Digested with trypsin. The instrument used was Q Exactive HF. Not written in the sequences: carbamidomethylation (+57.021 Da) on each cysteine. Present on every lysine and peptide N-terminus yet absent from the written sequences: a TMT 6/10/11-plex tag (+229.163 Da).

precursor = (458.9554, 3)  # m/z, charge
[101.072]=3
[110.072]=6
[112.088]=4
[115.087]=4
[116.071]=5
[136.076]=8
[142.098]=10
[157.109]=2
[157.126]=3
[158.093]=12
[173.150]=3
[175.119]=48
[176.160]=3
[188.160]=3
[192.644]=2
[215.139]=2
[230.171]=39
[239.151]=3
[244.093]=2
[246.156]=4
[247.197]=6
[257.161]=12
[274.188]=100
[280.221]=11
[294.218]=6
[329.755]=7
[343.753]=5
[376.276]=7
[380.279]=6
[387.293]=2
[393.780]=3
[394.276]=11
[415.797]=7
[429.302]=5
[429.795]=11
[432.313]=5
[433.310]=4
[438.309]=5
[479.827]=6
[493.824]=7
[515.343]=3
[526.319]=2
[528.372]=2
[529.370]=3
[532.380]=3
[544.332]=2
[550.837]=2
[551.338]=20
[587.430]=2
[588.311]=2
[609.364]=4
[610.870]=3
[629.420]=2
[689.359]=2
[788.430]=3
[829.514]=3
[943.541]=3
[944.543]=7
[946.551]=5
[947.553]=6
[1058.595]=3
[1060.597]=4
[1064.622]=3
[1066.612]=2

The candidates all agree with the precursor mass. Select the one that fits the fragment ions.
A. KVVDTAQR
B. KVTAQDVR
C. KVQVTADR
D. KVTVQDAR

Which one? B, KVTAQDVR. For the b and y ions, the match counts are 6 for A, 12 for B, 6 for C and 9 for D.

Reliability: 99%
Fragment annotation:
| m/z | ion |
|---|---|
| 101.072 | immonium Q |
| 112.088 | immonium R-NH3 |
| 157.109 | y1-H2O |
| 158.093 | y1-NH3 |
| 175.119 | y1 |
| 230.171 | whole tag |
| 244.093 | internal QD |
| 257.161 | y2-NH3 |
| 274.188 | y2 |
| 294.218 | b1++ |
| 343.753 | b2++ |
| 394.276 | b3++ |
| 429.795 | b4++ |
| 493.824 | b5++ |
| 551.338 | b6++ |
| 587.430 | b1 |
| 588.311 | y5 |
| 689.359 | y6 |
| 788.430 | y7 |